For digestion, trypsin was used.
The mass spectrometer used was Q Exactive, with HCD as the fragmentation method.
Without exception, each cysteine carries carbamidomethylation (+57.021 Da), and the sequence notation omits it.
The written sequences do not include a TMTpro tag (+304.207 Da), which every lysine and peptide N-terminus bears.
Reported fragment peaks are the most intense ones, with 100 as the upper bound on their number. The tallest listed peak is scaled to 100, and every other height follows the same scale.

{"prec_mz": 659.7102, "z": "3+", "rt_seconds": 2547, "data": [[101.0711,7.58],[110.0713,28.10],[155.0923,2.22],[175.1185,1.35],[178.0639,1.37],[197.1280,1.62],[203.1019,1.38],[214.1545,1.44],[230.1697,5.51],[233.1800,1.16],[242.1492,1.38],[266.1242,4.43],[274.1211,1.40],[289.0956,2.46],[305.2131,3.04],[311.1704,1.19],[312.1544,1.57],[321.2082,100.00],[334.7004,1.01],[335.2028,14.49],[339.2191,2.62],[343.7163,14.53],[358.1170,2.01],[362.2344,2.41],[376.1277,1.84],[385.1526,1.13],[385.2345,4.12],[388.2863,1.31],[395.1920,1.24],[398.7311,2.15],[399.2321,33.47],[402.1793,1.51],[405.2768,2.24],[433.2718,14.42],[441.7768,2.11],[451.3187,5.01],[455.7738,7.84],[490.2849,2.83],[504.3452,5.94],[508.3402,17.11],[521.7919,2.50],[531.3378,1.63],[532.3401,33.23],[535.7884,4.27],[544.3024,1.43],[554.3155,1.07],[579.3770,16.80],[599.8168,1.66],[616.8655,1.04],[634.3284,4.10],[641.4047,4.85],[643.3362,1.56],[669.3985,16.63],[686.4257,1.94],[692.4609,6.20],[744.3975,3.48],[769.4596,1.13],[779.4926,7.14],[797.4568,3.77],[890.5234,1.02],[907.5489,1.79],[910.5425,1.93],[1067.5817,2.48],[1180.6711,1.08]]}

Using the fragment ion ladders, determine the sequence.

The neutral mass calculated from the precursor m/z 659.7102 and charge 3+ is 1976.109 Da.

y ladder, starting at 19.018 for water plus a proton, read from the C-terminus:
y1 451.3187: +432.3009 = K(+304.21)
y2 508.3402: +57.0215 = G
y3 579.3770: +71.0368 = A
y4 692.4609: +113.0839 = L/I
y5 779.4926: +87.0317 = S
y6 907.5489: +128.0563 = Q
y7 1067.5817: +160.0328 = C(+57.02)
y8 1180.6711: +113.0894 = L/I
MH+ exceeds the last y ion by 796.44, corresponding to residues not identified by this step

Series: b; read from: N-terminus; start: a proton (1.007):
b1 362.2344: +361.2271 = G with the terminal +304.21
b2 433.2718: +71.0374 = A
b3 532.3401: +99.0683 = V
b4 669.3985: +137.0584 = H
b5 797.4568: +128.0583 = Q
b6 910.5425: +113.0857 = L/I

The match is the peptide GAVHQLCQSLAGK. Its calculated mass is 1976.112 Da. The masses do not tell L from I, so that choice is not read from the ladders.

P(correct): 99%
Peak assignments: 101.0711: imm(Q), 110.0713: imm(H), 214.1545: int(QL-CO), 242.1492: int(QL), 266.1242: int(HQ), 274.1211: int(LC), 289.0956: int(CQ), 305.2131: tag ion, 335.2028: b4 2+, 358.1170: int(CQS-H2O), 362.2344: b1, 376.1277: int(CQS), 399.2321: b5 2+, 402.1793: int(QLC), 405.2768: a2, 433.2718: b2, 451.3187: y1, 455.7738: b6 2+, 504.3452: a3, 508.3402: y2, 532.3401: b3, 535.7884: b7 2+, 579.3770: y3, 599.8168: b8 2+, 634.3284: b9-H2O 2+, 641.4047: a4, 643.3362: b9 2+, 669.3985: b4, 692.4609: y4, 769.4596: a5, 779.4926: y5, 797.4568: b5, 890.5234: y6-NH3, 907.5489: y6, 910.5425: b6, 1067.5817: y7, 1180.6711: y8